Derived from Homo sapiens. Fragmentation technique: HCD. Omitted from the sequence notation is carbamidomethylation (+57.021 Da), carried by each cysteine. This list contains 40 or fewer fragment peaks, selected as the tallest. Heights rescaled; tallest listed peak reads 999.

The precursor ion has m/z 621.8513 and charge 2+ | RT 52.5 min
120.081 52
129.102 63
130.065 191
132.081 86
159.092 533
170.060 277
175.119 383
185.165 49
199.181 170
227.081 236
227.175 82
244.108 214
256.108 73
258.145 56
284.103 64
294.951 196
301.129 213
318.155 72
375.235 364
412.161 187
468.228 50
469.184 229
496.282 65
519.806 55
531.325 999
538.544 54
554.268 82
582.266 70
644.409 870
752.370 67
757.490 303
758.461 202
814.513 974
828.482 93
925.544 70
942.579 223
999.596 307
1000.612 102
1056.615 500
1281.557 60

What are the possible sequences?
WGGQGLLGVSIR (99%)

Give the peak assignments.
- imm W, 159.092
- y1, 175.119
- int. LL-CO, 199.181
- int. LL, 227.175
- b2, 244.108
- b3, 301.129
- y3, 375.235
- b4-NH3, 412.161
- b5-NH3, 469.184
- y11-H2O(2+), 519.806
- y5, 531.325
- b6-NH3, 582.266
- y6, 644.409
- b8-NH3, 752.370
- y7, 757.490
- y8, 814.513
- y9-NH3, 925.544
- y9, 942.579
- y10, 999.596
- y11, 1056.615

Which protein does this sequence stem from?
Golgi reassembly-stacking protein 2 (GORASP2, Q9H8Y8), residues 90 to 101.

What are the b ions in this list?
b2 and b3.

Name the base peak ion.
The ion observed at m/z 531.325 is y5. It represents the last 5 residues (GVSIR), charge 1+.